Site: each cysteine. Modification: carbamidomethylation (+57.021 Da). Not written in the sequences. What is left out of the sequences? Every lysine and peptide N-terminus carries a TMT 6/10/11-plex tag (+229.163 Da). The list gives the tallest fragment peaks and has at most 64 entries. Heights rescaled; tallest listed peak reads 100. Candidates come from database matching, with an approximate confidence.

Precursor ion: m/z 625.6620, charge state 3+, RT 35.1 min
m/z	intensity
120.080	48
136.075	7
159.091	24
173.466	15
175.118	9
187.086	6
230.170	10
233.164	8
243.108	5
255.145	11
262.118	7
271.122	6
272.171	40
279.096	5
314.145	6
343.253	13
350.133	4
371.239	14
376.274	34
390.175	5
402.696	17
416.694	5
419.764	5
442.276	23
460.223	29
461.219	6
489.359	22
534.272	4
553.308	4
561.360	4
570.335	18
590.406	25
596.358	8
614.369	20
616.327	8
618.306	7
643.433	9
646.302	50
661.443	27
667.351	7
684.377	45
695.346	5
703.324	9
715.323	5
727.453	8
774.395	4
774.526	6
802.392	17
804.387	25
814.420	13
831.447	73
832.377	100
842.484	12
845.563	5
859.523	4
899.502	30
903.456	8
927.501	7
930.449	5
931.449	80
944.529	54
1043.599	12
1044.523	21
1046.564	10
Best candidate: DDWWVIFNQAVPR, 0.99
PTMs: only the fixed ones
Precursor error: -1.9 ppm
Matched intensity: 65%
Bonds covered: 11 of 12
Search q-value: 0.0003
Organism: Chaetomium thermophilum
Neutral mass: 1873.964 Da
Assignments:
immonium F 120.080
immonium W 159.091
y1 175.118
whole tag 230.170
internal NQ 243.108
y2-NH3 255.145
internal FN 262.118
y2 272.171
internal NQA 314.145
y3 371.239
internal FNQ 390.175
y4 442.276
b2 460.223
y5-NH3 553.308
y5 570.335
a3 618.306
b3 646.302
y6-NH3 667.351
y6 684.377
a4 804.387
y7-NH3 814.420
y7 831.447
b4 832.377
a5 903.456
y8-NH3 927.501
b5 931.449
y8 944.529
y9 1043.599

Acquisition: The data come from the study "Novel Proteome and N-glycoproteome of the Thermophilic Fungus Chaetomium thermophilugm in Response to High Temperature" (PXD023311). Sample origin: Thermochaetoides thermophila. Conditions of this sample: strain: CGMCC 3.17990; material: mycelium; medium: CCM medium; time: 3 days growth; temperature: 30, 50 and 55 °C mixed in one TMT set; fraction: 17. Protease for the digest: trypsin. The measurements used Q Exactive Plus as the mass spectrometer and HCD for fragmentation.